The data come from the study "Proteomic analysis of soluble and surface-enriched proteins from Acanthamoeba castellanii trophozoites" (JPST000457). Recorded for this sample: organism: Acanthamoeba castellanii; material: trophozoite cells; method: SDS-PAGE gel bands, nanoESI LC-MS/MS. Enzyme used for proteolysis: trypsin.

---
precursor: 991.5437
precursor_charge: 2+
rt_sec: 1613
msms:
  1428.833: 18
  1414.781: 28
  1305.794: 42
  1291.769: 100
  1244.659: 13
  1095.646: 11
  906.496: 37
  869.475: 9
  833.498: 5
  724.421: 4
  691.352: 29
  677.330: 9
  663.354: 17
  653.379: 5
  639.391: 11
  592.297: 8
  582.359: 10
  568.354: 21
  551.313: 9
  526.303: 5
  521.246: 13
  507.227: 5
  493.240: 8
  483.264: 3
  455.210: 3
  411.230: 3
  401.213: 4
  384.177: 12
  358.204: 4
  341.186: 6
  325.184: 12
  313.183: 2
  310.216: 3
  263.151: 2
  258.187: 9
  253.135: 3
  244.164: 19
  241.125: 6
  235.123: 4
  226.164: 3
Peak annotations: y2 +PK = 244.164 | y3 +N = 358.204 | y5 +PL = 568.354 | y6 +A = 639.391 | y8 +TE = 869.475 | y10 +LL = 1095.646 | y12 +PV = 1291.769 | y13 +H = 1428.833 | y16++ +PE[Methyl]E[Methyl] = 906.496 | b4 = 411.230 | b6 +E[Methyl]H = 691.352 | b13 = 1414.781 | y3-NH3 = 341.186 | y5-NH3 = 551.313 | y9-NH3++ = 483.264 | b12-H2O++ = 663.354 | internal HP = 235.123 | internal PE[Methyl] = 241.125 | internal PVL = 310.216 | internal PLN = 325.184 | internal PE[Methyl]E[Methyl] = 384.177 | internal APE[Methyl]E[Methyl] = 455.210 | internal PE[Methyl]E[Methyl]H = 521.246
Leading candidate: VAPE[Methyl]E[Methyl]HPVLLTEAPLNPK
Probability: 0.65
Lower-ranked matches: VAPE[Methyl]E[Methyl]HPVILTEAPLNPK 0.25
I/L variants: identical fragment masses.
Measured neutral mass: 1981.073 Da